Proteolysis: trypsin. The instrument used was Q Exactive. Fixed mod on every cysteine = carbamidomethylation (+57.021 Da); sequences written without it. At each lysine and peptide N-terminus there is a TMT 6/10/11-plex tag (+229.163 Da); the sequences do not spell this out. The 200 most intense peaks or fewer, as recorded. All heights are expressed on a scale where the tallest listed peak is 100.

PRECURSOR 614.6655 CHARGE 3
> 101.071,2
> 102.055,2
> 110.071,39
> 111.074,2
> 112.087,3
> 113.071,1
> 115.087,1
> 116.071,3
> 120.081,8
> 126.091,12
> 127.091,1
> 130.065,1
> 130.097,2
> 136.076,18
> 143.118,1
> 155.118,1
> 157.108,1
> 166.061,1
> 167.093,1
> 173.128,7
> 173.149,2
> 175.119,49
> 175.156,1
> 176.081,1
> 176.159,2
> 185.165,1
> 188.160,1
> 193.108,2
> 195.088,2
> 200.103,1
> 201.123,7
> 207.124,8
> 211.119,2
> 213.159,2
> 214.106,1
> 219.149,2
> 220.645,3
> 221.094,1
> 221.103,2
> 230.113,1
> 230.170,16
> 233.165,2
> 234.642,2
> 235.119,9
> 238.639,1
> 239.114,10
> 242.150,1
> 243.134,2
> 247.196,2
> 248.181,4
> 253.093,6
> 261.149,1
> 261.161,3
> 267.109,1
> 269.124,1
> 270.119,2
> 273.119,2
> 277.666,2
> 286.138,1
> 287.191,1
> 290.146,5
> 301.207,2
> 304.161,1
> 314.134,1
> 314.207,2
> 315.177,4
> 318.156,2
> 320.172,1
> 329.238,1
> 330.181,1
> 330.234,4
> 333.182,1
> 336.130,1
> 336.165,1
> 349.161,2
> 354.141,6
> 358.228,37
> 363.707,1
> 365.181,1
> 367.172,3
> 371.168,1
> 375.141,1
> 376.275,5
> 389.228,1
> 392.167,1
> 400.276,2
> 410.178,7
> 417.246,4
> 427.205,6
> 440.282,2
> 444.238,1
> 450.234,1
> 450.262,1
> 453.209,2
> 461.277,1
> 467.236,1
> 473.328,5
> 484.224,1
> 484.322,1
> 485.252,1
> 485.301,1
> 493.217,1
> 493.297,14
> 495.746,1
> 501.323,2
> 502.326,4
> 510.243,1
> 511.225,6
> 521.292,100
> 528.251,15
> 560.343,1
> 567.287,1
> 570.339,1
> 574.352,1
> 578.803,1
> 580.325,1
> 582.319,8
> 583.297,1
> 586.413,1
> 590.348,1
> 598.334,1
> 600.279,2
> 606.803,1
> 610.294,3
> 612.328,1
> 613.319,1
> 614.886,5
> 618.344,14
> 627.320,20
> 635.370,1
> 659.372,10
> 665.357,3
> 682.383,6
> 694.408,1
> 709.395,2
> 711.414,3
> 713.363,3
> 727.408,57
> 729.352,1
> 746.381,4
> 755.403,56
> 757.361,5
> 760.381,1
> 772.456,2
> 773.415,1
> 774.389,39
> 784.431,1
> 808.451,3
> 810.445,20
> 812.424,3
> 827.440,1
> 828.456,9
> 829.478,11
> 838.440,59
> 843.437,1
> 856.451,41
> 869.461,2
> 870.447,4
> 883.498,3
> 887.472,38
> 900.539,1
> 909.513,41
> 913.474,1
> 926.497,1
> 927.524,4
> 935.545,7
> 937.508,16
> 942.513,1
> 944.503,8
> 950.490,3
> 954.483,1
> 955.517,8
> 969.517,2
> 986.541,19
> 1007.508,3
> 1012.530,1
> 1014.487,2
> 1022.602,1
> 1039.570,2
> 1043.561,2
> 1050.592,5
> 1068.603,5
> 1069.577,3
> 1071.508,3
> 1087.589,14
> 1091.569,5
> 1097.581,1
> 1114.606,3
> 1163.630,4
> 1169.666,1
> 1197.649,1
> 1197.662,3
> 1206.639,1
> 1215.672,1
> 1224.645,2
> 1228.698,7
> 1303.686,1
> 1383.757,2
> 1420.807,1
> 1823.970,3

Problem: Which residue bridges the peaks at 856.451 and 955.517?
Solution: The match is valine (V): gap 99.066, residue mass 99.068.

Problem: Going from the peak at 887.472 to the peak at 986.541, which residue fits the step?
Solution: Difference 99.069, in line with valine (V) (residue mass 99.068).

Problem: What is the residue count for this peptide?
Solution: It has 13 residues.

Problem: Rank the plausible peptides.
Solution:
* QYPHTVLFVTHDR, probability 99%

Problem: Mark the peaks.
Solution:
521.292	b2+
838.440	b5-H2O+
727.408	a4+
755.403	b4+
175.119	y1+
856.451	b5+
110.071	imm. H
774.389	y6+
887.472	y7+
358.228	b1+
627.320	y5+
986.541	y8+
136.076	imm. Y
230.170	tag ion
937.508	b6-H2O+
528.251	y4+
493.297	a2+
618.344	b3+
1087.589	y9+
239.114	HT internal
828.456	a5+
235.119	PH internal
955.517	b6+
207.124	PH-CO internal
120.081	imm. F
173.128	TV-CO internal
201.123	TV internal
410.178	y3-NH3+
511.225	y4-NH3+
427.205	y3+
354.141	THD internal
253.093	HD internal
1068.603	b7+
757.361	y6-NH3+
1050.592	b7-H2O+
290.146	y2+
330.234	a1+
870.447	y7-NH3+
927.524	a6+
112.087	imm. R-NH3
610.294	y5-NH3+
1069.577	y9-H2O+
261.161	LF internal
1197.662	b8-H2O+
221.103	HT-H2O internal
233.165	LF-CO internal
101.071	imm. Q
1224.645	y10+
273.119	y2-NH3+
111.074	imm. H 13C
314.207	TVL internal
969.517	y8-NH3+
318.156	PHT-H2O internal
213.159	VL internal
453.209	VTHD internal
869.461	y7-H2O+
211.119	HT-CO internal
185.165	VL-CO internal
590.348	a3+
461.277	TVLF internal
1206.639	y10-H2O+
1303.686	y11-H2O+
336.165	PHT internal
214.106	y3++
485.252	FVTH internal
157.108	y1-H2O+
510.243	y4-H2O+
336.130	THD-H2O internal
444.238	y7++
1215.672	b8+

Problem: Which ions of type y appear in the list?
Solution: y1, y2, y3, y4, y5, y6, y7, y8, y9 and y10.